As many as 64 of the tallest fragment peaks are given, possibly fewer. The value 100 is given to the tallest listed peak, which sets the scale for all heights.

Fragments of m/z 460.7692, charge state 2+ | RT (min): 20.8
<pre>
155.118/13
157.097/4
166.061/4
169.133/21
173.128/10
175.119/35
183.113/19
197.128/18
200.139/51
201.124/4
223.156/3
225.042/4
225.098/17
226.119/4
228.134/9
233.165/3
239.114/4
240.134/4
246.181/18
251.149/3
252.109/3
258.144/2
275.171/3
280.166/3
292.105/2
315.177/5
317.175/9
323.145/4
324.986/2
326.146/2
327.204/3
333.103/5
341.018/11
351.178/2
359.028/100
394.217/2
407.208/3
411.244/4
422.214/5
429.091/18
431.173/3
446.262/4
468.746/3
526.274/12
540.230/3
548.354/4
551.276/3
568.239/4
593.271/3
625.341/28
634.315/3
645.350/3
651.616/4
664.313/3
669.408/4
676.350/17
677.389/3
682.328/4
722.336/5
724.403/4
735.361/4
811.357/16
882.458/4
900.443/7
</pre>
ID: VPVVGGHAGK, 0.65
Neutral mass: 919.524 Da
Annotated peaks:
ion	m/z
y7	625.341
a2	169.133
b2	197.128
y6	526.274
y8	724.403
y3	275.171
y4-H2O	394.217
y3-NH3	258.144

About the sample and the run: Conditions of this sample: organism: Carassius carassius. The digest was prepared with trypsin. These spectra were measured on Q Exactive.